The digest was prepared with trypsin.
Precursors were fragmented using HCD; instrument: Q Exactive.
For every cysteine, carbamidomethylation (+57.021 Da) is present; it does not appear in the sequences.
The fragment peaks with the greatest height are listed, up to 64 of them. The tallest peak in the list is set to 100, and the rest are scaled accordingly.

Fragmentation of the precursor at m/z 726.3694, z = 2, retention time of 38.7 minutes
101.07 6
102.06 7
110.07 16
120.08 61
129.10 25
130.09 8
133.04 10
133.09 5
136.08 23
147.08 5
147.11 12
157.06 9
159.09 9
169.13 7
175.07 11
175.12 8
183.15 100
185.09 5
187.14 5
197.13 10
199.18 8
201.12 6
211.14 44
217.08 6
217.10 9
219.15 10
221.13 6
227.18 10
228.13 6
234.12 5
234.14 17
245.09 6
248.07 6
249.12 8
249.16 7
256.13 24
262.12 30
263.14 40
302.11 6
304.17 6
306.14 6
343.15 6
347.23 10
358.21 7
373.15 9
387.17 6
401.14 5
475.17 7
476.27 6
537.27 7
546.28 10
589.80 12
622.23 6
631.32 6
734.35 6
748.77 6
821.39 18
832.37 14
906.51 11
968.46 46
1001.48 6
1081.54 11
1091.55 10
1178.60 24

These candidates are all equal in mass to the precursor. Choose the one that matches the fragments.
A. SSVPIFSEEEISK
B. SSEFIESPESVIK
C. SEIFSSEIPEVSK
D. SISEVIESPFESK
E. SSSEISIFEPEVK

A. Matching the b and y ions to the spectrum gives 11 for A, 2 for B, 3 for C, 3 for D and 2 for E.

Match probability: 99%
Fragment assignments: 147.11 = y1, 234.14 = y2, 347.23 = y3, 476.27 = y4, 734.35 = y6, 821.39 = y7, 968.46 = y8, 1081.54 = y9, 1178.60 = y10, 589.80 = y10++, 175.07 = b2, 129.10 = y1-H2O, 130.09 = y1-NH3, 157.06 = b2-H2O, 256.13 = b3-H2O, 147.08 = a2, 358.21 = internal-PIF, 475.17 = internal-SEEE, 102.06 = imm(E), 120.08 = imm(F)